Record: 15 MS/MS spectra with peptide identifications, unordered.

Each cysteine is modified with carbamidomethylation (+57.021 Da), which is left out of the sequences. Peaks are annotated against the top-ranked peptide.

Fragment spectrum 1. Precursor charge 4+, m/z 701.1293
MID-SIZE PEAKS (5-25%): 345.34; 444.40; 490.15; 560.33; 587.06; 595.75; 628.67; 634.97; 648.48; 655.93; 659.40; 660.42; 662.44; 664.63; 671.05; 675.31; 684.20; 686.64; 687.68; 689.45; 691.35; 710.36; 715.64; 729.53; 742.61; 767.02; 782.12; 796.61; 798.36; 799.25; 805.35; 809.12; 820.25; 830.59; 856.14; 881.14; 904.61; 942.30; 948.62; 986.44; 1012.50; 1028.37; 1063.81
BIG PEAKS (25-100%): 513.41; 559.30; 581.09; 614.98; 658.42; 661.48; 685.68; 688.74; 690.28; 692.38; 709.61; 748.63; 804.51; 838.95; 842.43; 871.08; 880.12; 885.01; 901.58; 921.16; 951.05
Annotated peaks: y4 (444.40), y5 +D (559.30), y6 +V (658.42), y8 +TA (830.59), y15++ (767.02), y17++ +PE (880.12), y20+++ +ITT (692.38), b17++ (951.05), b18++ +A (986.44), b6-H2O (710.36), y3 or a3 (345.34), y7 or b13++ (729.53), y9 or b16++ (901.58), y5 13C (560.33), y6 13C (659.40)
ID: MQLLEIITTPETSKDTVATAVDVGLR
Certainty: fairly confident
Precursor mass error: -0.4 ppm
Stretches of unproven order: M1-I6, I7-T9, P10-E11, T12-V17, T19-A20, V23-R26

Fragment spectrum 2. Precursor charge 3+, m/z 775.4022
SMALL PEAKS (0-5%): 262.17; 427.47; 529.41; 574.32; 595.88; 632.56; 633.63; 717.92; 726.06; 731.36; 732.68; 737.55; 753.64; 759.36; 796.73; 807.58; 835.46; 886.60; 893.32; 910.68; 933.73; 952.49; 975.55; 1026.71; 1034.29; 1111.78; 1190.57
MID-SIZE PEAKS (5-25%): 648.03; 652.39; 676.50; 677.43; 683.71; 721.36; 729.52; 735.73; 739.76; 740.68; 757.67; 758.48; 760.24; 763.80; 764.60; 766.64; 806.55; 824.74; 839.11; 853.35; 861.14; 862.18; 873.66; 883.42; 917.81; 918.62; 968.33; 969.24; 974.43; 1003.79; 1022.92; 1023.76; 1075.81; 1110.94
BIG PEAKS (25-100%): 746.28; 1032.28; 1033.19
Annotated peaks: y7 (806.55), y15++ (861.14), y16++ +L (917.81), y17++ +T (968.33), y18++ +A (1003.79), y19++ +G (1032.28), b2 +NF (262.17), b12++ (652.39), b18++ (952.49), y7 13C (807.58)
ID: NFGATLEIITDKSQEGAQFVR
Certainty: confident
Precursor mass error: +1.7 ppm
Stretches of unproven order: N1-F2, E7-K12, S13-Q14, E15-Q18, F19-R21

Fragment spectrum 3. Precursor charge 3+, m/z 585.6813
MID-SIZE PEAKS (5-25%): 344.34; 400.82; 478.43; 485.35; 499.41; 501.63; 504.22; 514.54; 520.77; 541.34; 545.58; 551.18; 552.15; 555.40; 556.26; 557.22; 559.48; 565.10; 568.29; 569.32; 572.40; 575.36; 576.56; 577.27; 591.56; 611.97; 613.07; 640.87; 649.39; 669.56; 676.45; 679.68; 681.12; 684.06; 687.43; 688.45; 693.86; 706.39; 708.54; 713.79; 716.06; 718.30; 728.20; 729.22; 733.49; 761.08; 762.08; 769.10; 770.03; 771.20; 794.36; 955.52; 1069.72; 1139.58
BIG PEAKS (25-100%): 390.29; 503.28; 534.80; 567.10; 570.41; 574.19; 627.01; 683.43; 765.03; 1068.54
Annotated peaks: y3 +NTR (390.29), y4 +I (503.28), y5 +A (574.19), y6 +I (687.43), y6++ (344.34), y7++ +L (400.82), y11++ (681.12), y13++ +AP (765.03), b8 (955.52), b8++ (478.43), b9 +L (1068.54), b9++ (534.80), b10++ +I (591.56), b11++ +A (627.01), b12++ +I (683.43), y4-H2O (485.35), y4 13C (504.22), y5 13C (575.36), y6 13C (688.45), b9 13C (1069.72)
ID: LLAPHFLYLIAINTR
Certainty: confident
Precursor mass error: -1.3 ppm
Stretches of unproven order: A3-P4, H5-Y8, N13-R15

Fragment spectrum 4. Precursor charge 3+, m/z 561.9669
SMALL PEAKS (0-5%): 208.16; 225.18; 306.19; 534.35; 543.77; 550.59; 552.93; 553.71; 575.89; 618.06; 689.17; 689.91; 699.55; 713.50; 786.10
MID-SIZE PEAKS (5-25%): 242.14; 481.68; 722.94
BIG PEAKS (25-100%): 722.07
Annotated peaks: y2 +MR (306.19), y13++ (722.07), y13+++ (481.68), b2 +IQ (242.14), b13++ (689.91), b2-NH3 (225.18)
ID: IQPINVDKNGAIDMR
Certainty: fairly confident
Precursor mass error: +0.9 ppm
Stretches of unproven order: I1-Q2, P3-D13, M14-R15

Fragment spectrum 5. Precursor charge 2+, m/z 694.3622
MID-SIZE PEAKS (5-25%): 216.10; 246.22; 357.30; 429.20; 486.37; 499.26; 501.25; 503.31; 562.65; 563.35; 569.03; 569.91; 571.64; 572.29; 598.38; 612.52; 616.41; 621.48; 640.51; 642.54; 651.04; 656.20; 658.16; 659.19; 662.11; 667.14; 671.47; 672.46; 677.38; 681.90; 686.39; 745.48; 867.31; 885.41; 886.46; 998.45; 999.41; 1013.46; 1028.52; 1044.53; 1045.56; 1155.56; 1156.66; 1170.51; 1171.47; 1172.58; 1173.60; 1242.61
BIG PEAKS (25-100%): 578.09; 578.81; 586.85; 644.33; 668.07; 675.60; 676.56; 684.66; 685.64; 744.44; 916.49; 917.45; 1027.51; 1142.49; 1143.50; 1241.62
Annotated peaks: y2 +VK (246.22), y4 +QE (503.31), y5 +L (616.41), y6 +K (744.44), y8 +GD (916.49), y9 +Q (1044.53), y10 +Q (1172.58), y10++ (586.85), y11++ +Q (651.04), b2 +SQ (216.10), b6 (644.33), b8 +KL (885.41), b9 +Q (1013.46), b10 +E (1142.49), b11 +V (1241.62), b11++ (621.48), y5-H2O (598.38), y9-NH3 (1027.51), y10-NH3 (1155.56), b8-H2O (867.31), a5 (501.25), prec-H2O++ (685.64), y6 13C (745.48), b8 13C (886.46), y8 13C (917.45), y9-NH3 13C (1028.52), y9 13C (1045.56), b10 13C (1143.50), y10-NH3 13C (1156.66), y10 13C (1173.60), b11 13C (1242.61)
ID: SQQQGDKLQEVK
Certainty: confident
Precursor mass error: -0.3 ppm
Stretches of unproven order: G5-D6

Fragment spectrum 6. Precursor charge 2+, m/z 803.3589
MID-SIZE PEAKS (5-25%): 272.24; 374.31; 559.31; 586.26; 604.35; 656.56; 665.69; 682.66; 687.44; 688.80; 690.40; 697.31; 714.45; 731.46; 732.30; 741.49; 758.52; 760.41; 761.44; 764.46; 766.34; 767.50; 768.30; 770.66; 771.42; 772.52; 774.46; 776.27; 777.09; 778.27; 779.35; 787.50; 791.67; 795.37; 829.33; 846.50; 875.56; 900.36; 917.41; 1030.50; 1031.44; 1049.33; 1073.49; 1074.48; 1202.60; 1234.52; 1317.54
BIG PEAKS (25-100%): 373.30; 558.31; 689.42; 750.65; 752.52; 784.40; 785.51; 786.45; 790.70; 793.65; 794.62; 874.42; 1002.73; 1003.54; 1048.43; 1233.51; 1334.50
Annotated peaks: y2 +PR (272.24), y3 +T (373.30), y5 +GQ (558.31), y6 +M (689.42), y7 +A (760.41), y8 +N (874.42), y9 +Q (1002.73), y10 +A (1073.49), y11 +E (1202.60), y13++ +MQ (731.46), b6 (604.35), b7 +Q (732.30), b8 +N (846.50), b9 +A (917.41), b10 +M (1048.43), b12 +GQ (1233.51), b13 +T (1334.50), b6-H2O (586.26), b8-NH3 (829.33), b9-NH3 (900.36), b10-H2O (1030.50), b10-NH3 (1031.44), b13-NH3 (1317.54), prec-H2O++ (794.62), y5 13C (559.31), y6 13C (690.40), y7 13C (761.44), y8 13C (875.56), y9 13C (1003.54), b10 13C (1049.33), y10 13C (1074.48), b12 13C (1234.52)
ID: SGMQEAQNAMGQTPR
Certainty: confident
Precursor mass error: -0.2 ppm
Stretches of unproven order: S1-G2, M3-Q4, G11-Q12, P14-R15

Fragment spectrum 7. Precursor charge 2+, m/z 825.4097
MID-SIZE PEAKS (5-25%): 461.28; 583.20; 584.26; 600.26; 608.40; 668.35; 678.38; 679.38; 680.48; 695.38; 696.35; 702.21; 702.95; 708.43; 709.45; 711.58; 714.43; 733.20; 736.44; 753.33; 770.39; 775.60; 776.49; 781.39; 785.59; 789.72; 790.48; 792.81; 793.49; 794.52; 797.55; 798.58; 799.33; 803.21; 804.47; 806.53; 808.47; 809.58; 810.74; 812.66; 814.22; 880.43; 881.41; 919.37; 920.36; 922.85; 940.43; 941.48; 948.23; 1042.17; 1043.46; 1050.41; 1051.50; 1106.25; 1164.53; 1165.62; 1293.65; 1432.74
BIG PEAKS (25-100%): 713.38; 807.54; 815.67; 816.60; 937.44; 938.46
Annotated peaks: y5 (461.28), y6 +F (608.40), y7 +Q (736.44), y8 +G (793.49), y9 +S (880.43), y10 +G (937.44), y11 +L (1050.41), y12 +N (1164.53), y13 +E (1293.65), y14++ +Q (711.58), b5 (600.26), b6 +L (713.38), b7 +G (770.39), b14 (1432.74), y8-NH3 (776.49), y10-H2O (919.37), b5-NH3 (583.20), b6-H2O (695.38), b6-NH3 (696.35), b7-NH3 (753.33), prec-H2O++ (816.60), b6 13C (714.43), y8 13C (794.52), y9 13C (881.41), y10 13C (938.46), y11 13C (1051.50), y12 13C (1165.62)
ID: LDQENLGSGQFGSVAK
Certainty: confident
Precursor mass error: -0.5 ppm
Stretches of unproven order: L1-D2, G12-V14, A15-K16

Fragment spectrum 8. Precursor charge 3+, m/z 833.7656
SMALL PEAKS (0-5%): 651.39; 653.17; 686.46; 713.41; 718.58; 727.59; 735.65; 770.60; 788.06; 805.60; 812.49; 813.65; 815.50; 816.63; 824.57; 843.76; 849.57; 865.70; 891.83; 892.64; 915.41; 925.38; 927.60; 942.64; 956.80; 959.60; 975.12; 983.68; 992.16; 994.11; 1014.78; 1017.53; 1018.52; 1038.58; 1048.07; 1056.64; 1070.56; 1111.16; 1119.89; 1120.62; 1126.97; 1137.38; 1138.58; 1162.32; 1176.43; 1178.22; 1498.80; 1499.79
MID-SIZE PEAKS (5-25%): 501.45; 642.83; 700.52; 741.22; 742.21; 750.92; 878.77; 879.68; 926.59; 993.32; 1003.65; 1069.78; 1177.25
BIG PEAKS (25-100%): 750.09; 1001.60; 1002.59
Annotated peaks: y6 (718.58), y9 +PAD (1001.60), y9++ (501.45), y13++ (713.41), y20++ (1069.78), b9 (1017.53), b14 (1498.80), b14++ (750.09), b22++ (1177.25), y7-H2O (815.50), y9-H2O (983.68), y9 13C (1002.59), b14 13C (1499.79)
ID: ITFPEEGDQGPNNVPADIVFIVK
Certainty: fairly confident
Precursor mass error: +2.3 ppm
Stretches of unproven order: I1-F3, P4-Q9, P11-V14, P15-D17, I18-V22

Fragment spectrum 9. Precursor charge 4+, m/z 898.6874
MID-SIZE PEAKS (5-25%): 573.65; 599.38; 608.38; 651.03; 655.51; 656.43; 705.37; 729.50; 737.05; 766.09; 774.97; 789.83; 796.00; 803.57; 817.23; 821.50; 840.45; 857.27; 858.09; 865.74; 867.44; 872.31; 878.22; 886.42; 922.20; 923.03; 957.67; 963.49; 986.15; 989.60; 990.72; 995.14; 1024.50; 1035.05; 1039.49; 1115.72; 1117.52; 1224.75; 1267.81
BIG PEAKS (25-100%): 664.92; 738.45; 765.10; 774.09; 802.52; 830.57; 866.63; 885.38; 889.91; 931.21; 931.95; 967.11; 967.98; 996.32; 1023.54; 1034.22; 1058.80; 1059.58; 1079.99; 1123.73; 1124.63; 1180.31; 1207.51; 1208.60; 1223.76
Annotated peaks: y6 (738.45), y9 +TSI (1039.49), y11 +PA (1207.51), y14++ +GAH (737.05), y15++ +M (802.52), y18++ +AEE (967.11), y19++ +I (1023.54), y21++ +EA (1123.73), y22++ +I (1180.31), y23++ +S (1223.76), y28+++ (996.32), y29+++ +I (1034.22), b6 (705.37), b9 +GCH (1059.58), b14++ (774.09), b15++ +I (830.57), b18++ +AEE (995.14), y11 13C (1208.60)
ID: ELLHIVGCHSSIEAIAEEMGAHPATSIEETGFR
Certainty: confident
Precursor mass error: +2.0 ppm
From protein: glycine dehydrogenase (aminomethyl-transferring) (CGI_10021361, K1RG52)
Stretches of unproven order: E1-H4, G7-H9, E13-A14, A16-E18, G20-H22, P23-A24, T25-I27, E28-R33

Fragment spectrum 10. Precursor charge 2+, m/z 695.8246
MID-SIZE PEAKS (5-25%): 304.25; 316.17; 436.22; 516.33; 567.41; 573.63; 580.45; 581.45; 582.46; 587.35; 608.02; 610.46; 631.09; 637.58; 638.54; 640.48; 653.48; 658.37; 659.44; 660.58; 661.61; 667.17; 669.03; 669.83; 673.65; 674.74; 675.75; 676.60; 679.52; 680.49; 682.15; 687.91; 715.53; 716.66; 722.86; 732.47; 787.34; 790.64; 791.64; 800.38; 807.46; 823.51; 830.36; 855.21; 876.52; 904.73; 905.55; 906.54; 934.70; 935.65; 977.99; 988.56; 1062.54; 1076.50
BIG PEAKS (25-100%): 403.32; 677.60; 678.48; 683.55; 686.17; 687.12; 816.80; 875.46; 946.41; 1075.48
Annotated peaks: y2 +ER (304.25), y3 +V (403.32), y5 +AI (587.35), y6 +Q (715.53), y7 +C (875.46), y8 +A (946.41), y9 +E (1075.48), b2 +WE (316.17), b8 (988.56), b5-H2O (658.37), b6-NH3 (787.34), y4 or b4 (516.33), prec-H2O++ (687.12), y6 13C (716.66), y7 13C (876.52), y9 13C (1076.50)
ID: WEEACQAIVER
Certainty: confident
Precursor mass error: -0.0 ppm
Stretches of unproven order: W1-E2, A7-I8, E10-R11

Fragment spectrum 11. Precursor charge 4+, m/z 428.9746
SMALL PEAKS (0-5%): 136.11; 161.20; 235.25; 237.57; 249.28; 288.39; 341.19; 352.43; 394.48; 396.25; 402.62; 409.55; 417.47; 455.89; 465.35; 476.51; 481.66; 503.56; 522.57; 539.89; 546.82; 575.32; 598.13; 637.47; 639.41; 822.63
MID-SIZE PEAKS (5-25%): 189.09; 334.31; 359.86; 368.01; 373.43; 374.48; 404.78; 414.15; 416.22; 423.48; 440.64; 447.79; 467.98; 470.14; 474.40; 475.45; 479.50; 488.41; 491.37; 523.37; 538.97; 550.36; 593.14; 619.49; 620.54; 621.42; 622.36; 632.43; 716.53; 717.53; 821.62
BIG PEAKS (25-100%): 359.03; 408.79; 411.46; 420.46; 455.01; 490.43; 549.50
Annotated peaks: y4 (474.40), y5 +Y (637.47), y6++ +P (368.01), b5 (575.32), b8++ +IGY (455.01), b9++ +A (490.43), b10++ +P (538.97), b11++ +Y (620.54), b11+++ (414.15), b12+++ +T (447.79), y6-H2O (716.53), b7++ or y3 (373.43), imm. Y (136.11), y4 13C (475.45), y6-H2O 13C (717.53)
ID: NHEGHIGYAPYTILK
Certainty: confident
Precursor mass error: +0.6 ppm
Stretches of unproven order: N1-H5, I6-Y8, I13-K15

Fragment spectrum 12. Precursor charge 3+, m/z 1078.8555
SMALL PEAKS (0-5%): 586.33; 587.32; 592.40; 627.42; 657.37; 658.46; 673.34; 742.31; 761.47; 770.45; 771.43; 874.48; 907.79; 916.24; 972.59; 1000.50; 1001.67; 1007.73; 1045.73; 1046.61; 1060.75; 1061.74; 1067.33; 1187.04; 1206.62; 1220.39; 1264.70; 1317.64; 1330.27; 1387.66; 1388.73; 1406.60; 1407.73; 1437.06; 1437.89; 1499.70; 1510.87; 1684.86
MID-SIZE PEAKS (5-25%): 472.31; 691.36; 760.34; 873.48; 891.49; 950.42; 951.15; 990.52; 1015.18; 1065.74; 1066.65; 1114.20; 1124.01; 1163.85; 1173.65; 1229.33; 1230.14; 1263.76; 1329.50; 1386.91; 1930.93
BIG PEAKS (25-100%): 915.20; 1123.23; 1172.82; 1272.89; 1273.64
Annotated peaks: y10 (1045.73), y12 +LD (1273.64), y17++ (915.20), y18++ +A (950.42), y19++ +E (1015.18), y20++ +T (1065.74), y21++ +D (1123.23), y22++ +V (1172.82), y23++ +I (1229.33), y24++ +S (1272.89), y26++ +DI (1386.91), y28++ +FT (1510.87), b6 (691.36), b8 +SI (891.49), b9 +V (990.52), b11 +DT (1206.62), b13 +EA (1406.60), y22-H2O++ (1163.85), y24-H2O++ (1263.76), b6-H2O (673.34), b7-H2O (760.34), b8-H2O (873.48), b12-H2O (1317.64), y25++ or b25-H2O++ (1329.50), b7-H2O 13C (761.47), y10 13C (1046.61), b13 13C (1407.73)
ID: VDFTDISIVDTEAPDLDDLDGNVQSKPSTK
Certainty: confident
Precursor mass error: -0.5 ppm
Stretches of unproven order: V1-D2, F3-T4, D5-I6, P14-D18, L19-D20, G21-K30

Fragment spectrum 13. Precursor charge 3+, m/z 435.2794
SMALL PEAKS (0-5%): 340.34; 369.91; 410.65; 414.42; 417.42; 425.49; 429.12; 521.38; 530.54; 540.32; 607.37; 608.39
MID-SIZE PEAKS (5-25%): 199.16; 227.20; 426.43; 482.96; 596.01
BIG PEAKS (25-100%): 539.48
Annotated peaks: y8++ (426.43), y9++ +L (482.96), y10++ +I (539.48), y11++ +L (596.01), b2 +LL (227.20), y10-H2O++ (530.54), a2 (199.16)
ID: LLILIHGNGVVR
Certainty: fairly confident
Precursor mass error: +2.1 ppm
Stretches of unproven order: I5-R12

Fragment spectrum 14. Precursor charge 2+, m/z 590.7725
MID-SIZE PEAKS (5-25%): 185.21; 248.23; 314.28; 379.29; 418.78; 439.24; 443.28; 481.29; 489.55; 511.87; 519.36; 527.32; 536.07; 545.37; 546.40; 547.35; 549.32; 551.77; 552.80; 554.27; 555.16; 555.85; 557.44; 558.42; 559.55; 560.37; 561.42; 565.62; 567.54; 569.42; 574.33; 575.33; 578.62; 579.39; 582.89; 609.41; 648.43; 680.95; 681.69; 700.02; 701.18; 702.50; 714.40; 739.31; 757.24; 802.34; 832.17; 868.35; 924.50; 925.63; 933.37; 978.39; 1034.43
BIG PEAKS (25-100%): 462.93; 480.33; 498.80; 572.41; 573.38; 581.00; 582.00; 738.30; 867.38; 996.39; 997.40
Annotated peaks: y2 +TK (248.23), y3 +M (379.29), y4 +T (480.33), y5 +E (609.41), y6 +E (738.30), y7 +E (867.38), y8 +E (996.39), y8++ (498.80), b2 +AL (185.21), b3 +E (314.28), b4 +E (443.28), b5 +E (572.41), b7 +ET (802.34), b8 +M (933.37), b9 +T (1034.43), y8-H2O (978.39), b5-H2O (554.27), prec-H2O++ (582.00), y4 13C (481.29), y6 13C (739.31), y7 13C (868.35), y8 13C (997.40)
ID: ALEEEETMTK
Certainty: confident
Precursor mass error: -2.1 ppm
From protein: 26S proteasome non-ATPase regulatory subunit 14 (CGI_10020335, K1QWX0)
Stretches of unproven order: A1-L2

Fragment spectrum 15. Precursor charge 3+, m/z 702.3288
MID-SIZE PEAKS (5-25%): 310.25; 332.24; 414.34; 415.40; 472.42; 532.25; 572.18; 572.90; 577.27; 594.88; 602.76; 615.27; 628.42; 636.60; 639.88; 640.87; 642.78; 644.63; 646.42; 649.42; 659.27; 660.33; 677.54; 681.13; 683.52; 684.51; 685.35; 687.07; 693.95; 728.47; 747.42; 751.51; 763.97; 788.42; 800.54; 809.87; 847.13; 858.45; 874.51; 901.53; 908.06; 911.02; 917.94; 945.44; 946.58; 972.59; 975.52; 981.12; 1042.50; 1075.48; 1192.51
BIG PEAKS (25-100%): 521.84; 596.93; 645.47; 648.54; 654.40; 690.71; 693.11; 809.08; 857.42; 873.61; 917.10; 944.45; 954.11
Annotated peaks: y9 (1042.50), y9++ (521.84), y11++ +QT (636.60), y12++ +T (687.07), y13++ +E (751.51), y14++ +D (809.08), y15++ +E (873.61), y16++ +S (917.10), y17++ +Q (981.12), y17+++ (654.40), y18+++ +S (683.52), b10++ (532.25), y16-H2O++ (908.06), b12-H2O++ (615.27)
ID: GSQSEDETQTPSNLHLSFK
Certainty: confident
Precursor mass error: -3.0 ppm
Stretches of unproven order: Q9-T10, P11-K19

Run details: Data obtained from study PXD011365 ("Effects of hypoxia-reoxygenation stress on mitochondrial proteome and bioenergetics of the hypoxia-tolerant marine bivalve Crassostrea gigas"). The sample analysed here came from Magallana gigas. The protease used was trypsin. MS2 resolution: low (0.5 m/z tolerance).